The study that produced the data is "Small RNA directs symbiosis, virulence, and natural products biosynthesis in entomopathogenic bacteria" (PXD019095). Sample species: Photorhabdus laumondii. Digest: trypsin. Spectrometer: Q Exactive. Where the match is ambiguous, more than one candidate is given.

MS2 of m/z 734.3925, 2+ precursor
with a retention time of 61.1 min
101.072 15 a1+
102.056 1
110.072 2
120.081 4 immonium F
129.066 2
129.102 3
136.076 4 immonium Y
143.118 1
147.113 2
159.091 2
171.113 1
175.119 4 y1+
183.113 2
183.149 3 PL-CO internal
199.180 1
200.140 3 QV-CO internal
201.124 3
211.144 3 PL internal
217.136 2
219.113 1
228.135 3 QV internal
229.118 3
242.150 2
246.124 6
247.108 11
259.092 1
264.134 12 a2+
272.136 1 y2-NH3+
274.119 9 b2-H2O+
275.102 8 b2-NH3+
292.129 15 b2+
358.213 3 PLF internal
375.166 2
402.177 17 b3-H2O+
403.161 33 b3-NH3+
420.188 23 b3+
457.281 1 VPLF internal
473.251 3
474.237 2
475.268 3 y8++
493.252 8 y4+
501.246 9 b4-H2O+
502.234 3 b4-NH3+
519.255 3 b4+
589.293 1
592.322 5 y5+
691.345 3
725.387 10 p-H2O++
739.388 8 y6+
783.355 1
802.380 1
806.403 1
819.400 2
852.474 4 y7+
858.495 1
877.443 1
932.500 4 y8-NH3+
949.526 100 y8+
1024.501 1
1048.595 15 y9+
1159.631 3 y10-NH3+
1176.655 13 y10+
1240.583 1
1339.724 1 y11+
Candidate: QYQVPLFVGFNR, secure
Modified residues: none | Molecular formula: C70H102N18O17 | Theoretical neutral mass: 1466.7670 Da | Precursor mass error: +2.3 ppm | Matched intensity: 84% | Bond coverage: 9 of 11 | Measured neutral mass: 1466.770 Da | Residues whose order the peaks leave open: G9-N11